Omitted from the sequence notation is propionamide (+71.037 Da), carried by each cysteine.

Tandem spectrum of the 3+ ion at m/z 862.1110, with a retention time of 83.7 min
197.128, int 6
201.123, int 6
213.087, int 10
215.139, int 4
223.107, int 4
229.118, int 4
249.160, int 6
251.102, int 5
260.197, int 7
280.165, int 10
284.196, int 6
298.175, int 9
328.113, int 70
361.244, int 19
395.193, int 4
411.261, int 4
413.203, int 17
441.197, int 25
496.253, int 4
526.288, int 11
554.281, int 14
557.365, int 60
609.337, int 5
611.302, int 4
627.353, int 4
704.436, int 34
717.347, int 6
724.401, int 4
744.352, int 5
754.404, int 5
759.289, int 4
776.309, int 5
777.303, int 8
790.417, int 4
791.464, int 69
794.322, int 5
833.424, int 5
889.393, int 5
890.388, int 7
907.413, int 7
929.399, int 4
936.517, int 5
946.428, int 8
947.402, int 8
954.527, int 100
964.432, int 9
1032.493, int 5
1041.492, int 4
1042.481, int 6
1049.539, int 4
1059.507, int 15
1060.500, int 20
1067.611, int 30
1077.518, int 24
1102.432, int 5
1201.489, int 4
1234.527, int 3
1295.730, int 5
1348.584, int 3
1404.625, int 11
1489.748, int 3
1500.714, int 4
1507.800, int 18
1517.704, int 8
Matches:
#1 GIISDGNSYGIPDDLLYSFPVTIK [firm]
Calculated monoisotopic mass: 2583.3108 Da
Mass error: +0.1 ppm
Share of listed intensity explained: 82%
Backbone bonds with an ion: 14 of 23
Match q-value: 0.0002
Source protein: Malate dehydrogenase, cytoplasmic (MDH1, Q3T145)
Position in protein: 270-293
Protein's organism: Bos taurus
Neutral mass: 2583.311 Da
Order not fixed by the main ion series: G1-I3, S4-S8, P12-D13, P20-V21, I23-K24
Peak annotations: internal PV = 197.128, internal IS = 201.123, internal PD = 213.087, internal TI = 215.139, internal SY-CO = 223.107, internal DL = 229.118, internal SY = 251.102, y2 = 260.197, internal PVT-H2O = 280.165, b3 = 284.196, internal PVT = 298.175, internal PDD = 328.113, y3 = 361.244, internal PVTI = 411.261, internal IPDD = 441.197, internal PDDLL = 554.281, y5 = 557.365, y6 = 704.436, internal PDDLLY = 717.347, b8 = 744.352, y13²⁺ = 754.404, y7 = 791.464, b9-NH3 = 890.388, b9 = 907.413, y8-H2O = 936.517, b10-H2O = 946.428, b10-NH3 = 947.402, y8 = 954.527, b10 = 964.432, b11-H2O = 1059.507, b11-NH3 = 1060.500, y9 = 1067.611, b11 = 1077.518, y11 = 1295.730, b14 = 1404.625, y13 = 1507.800, b15 = 1517.704

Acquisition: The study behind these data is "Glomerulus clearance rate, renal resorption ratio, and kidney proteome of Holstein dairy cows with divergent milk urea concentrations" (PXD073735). organism=Bos taurus. Sample details: strain: German Holstein; material: kidney cortex and medulla; medium: total mixed ration, 15% crude protein. Proteins were proteolysed with trypsin. Analysis was carried out on Q Exactive HF.